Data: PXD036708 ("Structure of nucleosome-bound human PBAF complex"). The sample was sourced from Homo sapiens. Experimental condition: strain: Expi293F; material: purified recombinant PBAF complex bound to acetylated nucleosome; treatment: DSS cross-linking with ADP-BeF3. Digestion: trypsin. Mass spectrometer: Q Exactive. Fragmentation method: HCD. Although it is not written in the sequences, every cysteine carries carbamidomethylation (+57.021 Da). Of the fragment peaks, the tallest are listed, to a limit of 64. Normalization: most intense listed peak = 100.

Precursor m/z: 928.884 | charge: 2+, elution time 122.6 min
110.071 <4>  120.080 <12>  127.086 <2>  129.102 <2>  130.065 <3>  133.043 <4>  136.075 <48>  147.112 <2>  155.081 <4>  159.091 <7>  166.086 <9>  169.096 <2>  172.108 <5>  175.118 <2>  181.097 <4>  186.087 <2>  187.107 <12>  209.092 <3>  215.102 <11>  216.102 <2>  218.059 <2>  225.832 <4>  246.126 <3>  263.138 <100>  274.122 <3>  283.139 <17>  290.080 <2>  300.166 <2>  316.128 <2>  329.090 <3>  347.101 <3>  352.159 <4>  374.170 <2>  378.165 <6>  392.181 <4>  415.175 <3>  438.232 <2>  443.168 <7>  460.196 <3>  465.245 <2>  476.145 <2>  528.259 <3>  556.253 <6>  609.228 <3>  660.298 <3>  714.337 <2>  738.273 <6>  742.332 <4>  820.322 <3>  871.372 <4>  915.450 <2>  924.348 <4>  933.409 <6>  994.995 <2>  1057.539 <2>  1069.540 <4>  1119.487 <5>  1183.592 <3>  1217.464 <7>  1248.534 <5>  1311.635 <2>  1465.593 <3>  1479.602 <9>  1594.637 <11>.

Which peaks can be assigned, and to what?
| m/z | ion |
|---|---|
| 120.080 | F immonium |
| 127.086 | PG-CO internal |
| 133.043 | C(cam) immonium |
| 136.075 | Y immonium |
| 155.081 | PG internal |
| 159.091 | W immonium |
| 166.086 | y(1) |
| 186.087 | GQ internal |
| 187.107 | a(2) |
| 215.102 | b(2) |
| 218.059 | GC internal |
| 246.126 | CL-CO internal |
| 263.138 | y(2) |
| 274.122 | CL internal |
| 283.139 | PGQ internal |
| 290.080 | CE internal |
| 316.128 | WE internal |
| 329.090 | EGC-H2O internal |
| 347.101 | EGC internal |
| 374.170 | y(3)-H2O |
| 378.165 | b(3) |
| 392.181 | y(3) |
| 443.168 | PGQC internal |
| 476.145 | EGCE internal |
| 556.253 | PGQCL internal |
| 609.228 | y(5) |
| 660.298 | b(6) |
| 738.273 | y(6) |
| 742.332 | PGQCLW internal |
| 820.322 | b(7) |
| 924.348 | y(7) |
| 933.409 | b(8) |
| 1119.487 | b(9) |
| 1248.534 | b(10) |
| 1465.593 | b(12) |
| 1479.602 | y(12) |
| 1594.637 | b(13) |

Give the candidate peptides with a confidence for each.
DVYPGQCLWEGCEPF
Est. probability: 0.99

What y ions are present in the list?
y1, y2, y3, y5, y6, y7 and y12.

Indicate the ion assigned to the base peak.
For m/z 263.138, the assignment is y(2): the last 2 residues (PF), charge 1+.